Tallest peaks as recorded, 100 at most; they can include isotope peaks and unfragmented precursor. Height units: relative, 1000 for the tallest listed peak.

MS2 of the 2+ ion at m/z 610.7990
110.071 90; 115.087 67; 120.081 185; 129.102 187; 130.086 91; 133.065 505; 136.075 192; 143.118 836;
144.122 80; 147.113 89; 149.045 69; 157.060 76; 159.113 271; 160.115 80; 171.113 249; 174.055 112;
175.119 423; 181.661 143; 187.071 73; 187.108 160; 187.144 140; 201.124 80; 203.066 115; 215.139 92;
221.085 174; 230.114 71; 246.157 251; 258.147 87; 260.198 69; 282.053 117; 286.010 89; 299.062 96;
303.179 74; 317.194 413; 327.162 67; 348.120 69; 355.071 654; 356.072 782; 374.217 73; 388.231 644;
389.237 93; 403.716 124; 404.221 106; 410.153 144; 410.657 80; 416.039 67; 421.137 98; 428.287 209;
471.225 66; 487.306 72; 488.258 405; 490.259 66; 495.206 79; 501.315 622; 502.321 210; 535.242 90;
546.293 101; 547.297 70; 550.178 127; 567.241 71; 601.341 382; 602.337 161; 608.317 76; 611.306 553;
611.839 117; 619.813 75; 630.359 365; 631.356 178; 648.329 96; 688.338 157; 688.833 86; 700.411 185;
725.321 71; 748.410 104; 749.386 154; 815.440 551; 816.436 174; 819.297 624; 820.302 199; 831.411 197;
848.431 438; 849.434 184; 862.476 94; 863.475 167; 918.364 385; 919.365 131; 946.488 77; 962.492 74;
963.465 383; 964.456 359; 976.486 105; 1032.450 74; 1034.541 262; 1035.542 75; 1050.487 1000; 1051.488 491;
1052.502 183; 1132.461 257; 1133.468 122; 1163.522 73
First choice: GLSDW(diox)ELAAAR (90%)
PTMs: dioxidation on W5; Molecular formula: C52H81N15O19; Mass error: +0.1 ppm; Backbone bonds with an ion: 9 of 10; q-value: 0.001; Protein: Nicotinate-nucleotide pyrophosphorylase [carboxylating] (nadC, P9WJJ7); Residues: 2-12
Matched peaks: 143.118 (a2); 144.122 (a2 M+1); 171.113 (b2); 175.119 (y1); 246.157 (y2); 258.147 (b3); 317.194 (y3); 388.231 (y4); 389.237 (y4 M+1); 421.137 (internal SDW(diox)); 501.315 (y5); 502.321 (y5 M+1); 550.178 (internal SDW(diox)E); 630.359 (y6); 848.431 (y7); 849.434 (y7 M+1); 1050.487 (y9); 1051.488 (y9 M+1)

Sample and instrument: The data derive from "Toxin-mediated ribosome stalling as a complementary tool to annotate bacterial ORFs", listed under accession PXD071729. Sample: Mycobacterium tuberculosis H37Rv. Proteins were subjected to digestion with trypsin. Instrument: Orbitrap Eclipse.